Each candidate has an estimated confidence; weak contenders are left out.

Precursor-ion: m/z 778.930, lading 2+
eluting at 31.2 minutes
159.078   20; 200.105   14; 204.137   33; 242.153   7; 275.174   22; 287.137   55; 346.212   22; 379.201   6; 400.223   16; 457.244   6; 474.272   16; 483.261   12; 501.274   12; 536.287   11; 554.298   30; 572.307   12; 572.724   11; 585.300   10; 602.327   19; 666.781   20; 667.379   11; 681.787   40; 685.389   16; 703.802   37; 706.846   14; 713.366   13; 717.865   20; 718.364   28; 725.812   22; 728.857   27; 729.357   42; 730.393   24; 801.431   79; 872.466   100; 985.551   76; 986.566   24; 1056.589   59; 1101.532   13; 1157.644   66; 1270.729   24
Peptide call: SAQLTALAAQQQAAGK
Conf.: near certain, 99%
Modifications: none; Molecular formula: C65H113N21O23; Monoisotopic mass: 1555.8318 Da; Bond coverage: 13 of 15; Neutral mass: 1555.845 Da; Order not fixed by the main ion series: S1-A2, G15-K16
Peak labels:
159.078   20 [b2+]; 200.105   14 [AQ internal]; 204.137   33 [y2+]; 242.153   7 [QL internal]; 275.174   22 [y3+]; 287.137   55 [b3+]; 346.212   22 [y4+]; 379.201   6 [?]; 400.223   16 [b4+]; 457.244   6 [y5-NH3+]; 474.272   16 [y5+]; 483.261   12 [b5-H2O+]; 501.274   12 [b5+]; 536.287   11 [?]; 554.298   30 [b6-H2O+]; 572.307   12 [b6+]; 572.724   11 [?]; 585.300   10 [y6-NH3+]; 602.327   19 [y6+]; 666.781   20 [?]; 667.379   11 [b7-H2O+]; 681.787   40 [?]; 685.389   16 [b7+]; 703.802   37 [?]; 706.846   14 [?]; 713.366   13 [y7-NH3+]; 717.865   20 [?]; 718.364   28 [?]; 725.812   22 [?]; 728.857   27 [?]; 729.357   42 [?]; 730.393   24 [y7+]; 801.431   79 [y8+]; 872.466   100 [y9+]; 985.551   76 [y10+]; 986.566   24 [?]; 1056.589   59 [y11+]; 1101.532   13 [?]; 1157.644   66 [y12+]; 1270.729   24 [y13+]

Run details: The sample derives from Homo sapiens. Fragmentation method: HCD.